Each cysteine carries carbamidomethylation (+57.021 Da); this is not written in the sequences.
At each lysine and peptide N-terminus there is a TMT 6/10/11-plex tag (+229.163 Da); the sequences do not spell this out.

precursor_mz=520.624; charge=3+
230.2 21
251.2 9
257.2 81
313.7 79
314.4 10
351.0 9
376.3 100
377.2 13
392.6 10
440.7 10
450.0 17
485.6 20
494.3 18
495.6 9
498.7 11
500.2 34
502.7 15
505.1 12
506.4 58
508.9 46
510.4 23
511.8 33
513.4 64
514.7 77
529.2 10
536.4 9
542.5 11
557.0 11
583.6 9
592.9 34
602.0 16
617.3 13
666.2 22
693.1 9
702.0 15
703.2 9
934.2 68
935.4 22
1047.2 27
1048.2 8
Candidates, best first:
1) NWSTTDIHK (95%)
Calculated mass: 1558.8509 Da; Bonds covered: 4 of 8; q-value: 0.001; Measured neutral mass: 1558.850 Da
Fragment assignments: y2++ = 257.2, y3++ = 313.7, y1+ = 376.3, y1+ iso1 = 377.2, y2+ = 513.4, prec-H2O+++ = 514.7, b8++ = 592.9, b3+ = 617.3, b6+ = 934.2

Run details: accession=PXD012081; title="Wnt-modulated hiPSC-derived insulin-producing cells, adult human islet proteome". Species: Homo sapiens. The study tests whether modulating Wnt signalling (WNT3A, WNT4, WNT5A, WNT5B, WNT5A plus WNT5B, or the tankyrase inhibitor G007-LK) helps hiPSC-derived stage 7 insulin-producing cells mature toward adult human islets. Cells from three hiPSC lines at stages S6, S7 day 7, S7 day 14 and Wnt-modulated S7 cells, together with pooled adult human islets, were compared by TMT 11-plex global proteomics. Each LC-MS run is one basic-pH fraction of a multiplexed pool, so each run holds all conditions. Digestion: trypsin. The instrument in this experiment was Orbitrap Fusion; ions were fragmented by CID. The fragment scans are low resolution (about ±0.5 m/z).